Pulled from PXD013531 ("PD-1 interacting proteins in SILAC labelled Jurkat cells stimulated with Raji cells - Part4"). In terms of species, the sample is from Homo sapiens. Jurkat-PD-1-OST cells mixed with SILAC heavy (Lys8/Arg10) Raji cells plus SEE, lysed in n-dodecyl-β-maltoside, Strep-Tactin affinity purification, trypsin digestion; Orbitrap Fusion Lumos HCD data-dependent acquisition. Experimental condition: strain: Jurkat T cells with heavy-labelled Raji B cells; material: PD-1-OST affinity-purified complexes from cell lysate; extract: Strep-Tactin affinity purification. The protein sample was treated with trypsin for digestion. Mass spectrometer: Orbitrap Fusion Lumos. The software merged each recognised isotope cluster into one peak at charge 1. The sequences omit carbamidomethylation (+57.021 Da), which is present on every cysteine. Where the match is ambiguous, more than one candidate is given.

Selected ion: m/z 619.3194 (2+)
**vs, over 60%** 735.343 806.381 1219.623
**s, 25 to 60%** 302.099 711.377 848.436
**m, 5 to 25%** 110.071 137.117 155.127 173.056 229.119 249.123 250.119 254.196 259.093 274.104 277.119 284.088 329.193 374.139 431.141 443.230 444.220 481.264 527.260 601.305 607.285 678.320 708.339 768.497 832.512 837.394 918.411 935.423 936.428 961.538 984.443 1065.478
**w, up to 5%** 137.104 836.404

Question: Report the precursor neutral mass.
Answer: 1236.624 Da, i.e. (m/z − 1.00728) × 2.

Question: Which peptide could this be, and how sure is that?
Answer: EFLHAQEEVK[Label:13C(6)15N(2)]
Estimated probability: 99%
Alternatives: -

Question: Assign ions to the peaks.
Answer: imm H = 110.071; y1-H2O = 137.117; y1 = 155.127; a2 = 249.123; y2 = 254.196; b2 = 277.119; y8++ = 481.264; b4 = 527.260; y6 = 711.377; b7-H2O = 837.394; y7 = 848.436; b8 = 984.443

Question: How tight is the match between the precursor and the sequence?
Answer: With a calculated m/z of 619.3188, the error comes to +1.0 ppm.

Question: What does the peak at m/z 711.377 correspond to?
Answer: It is y6 at m/z 711.377: the last 6 residues (AQEEVK), charge 1+.

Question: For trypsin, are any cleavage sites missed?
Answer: No missed sites.

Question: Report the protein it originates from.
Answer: 26S proteasome regulatory subunit 6B (PSMC4, P43686), residues 71 to 80.